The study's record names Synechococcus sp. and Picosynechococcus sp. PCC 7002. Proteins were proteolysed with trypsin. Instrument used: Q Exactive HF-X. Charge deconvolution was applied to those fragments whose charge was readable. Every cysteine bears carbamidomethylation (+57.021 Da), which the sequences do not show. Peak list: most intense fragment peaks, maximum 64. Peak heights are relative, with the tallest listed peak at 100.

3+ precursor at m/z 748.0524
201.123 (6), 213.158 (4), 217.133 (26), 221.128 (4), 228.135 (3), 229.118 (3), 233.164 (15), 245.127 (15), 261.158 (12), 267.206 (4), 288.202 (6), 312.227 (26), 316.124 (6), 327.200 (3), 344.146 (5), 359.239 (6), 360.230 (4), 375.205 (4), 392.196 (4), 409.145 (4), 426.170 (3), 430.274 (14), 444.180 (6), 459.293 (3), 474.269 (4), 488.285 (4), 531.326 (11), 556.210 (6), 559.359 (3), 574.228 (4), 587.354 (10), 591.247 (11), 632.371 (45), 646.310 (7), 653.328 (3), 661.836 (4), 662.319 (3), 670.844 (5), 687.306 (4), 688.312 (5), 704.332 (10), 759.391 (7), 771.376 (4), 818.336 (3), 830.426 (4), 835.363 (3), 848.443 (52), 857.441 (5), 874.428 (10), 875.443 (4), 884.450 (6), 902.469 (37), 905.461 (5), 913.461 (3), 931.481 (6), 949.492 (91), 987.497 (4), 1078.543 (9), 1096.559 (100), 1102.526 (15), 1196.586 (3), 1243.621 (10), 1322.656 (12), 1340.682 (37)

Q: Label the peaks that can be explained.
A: 288.202 (y2 +LR) | 359.239 (y3 +A) | 430.274 (y4 +A) | 531.326 (y5 +T) | 632.371 (y6 +T) | 848.443 (y8 +TD) | 949.492 (y9 +T) | 1096.559 (y10 +F) | 1243.621 (y11 +F) | 1340.682 (y12 +P) | 670.844 (y12++) | 312.227 (b3 +VVI) | 459.293 (b4 +F) | 587.354 (b6 +GA) | 902.469 (b10) | 830.426 (y8-H2O) | 931.481 (y9-H2O) | 1078.543 (y10-H2O) | 661.836 (y12-H2O++) | 559.359 (a6) | 213.158 (VI internal) | 217.133 (PF-CO internal) | 233.164 (IF-CO internal) | 245.127 (PF internal) | 261.158 (IF internal) | 316.124 (GSGN internal) | 360.230 (VIF internal) | 392.196 (PFF internal)

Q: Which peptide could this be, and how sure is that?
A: VVIFGAGSGNPFFTTDTTAALR
Estimated confidence: confident
Other possibilities: none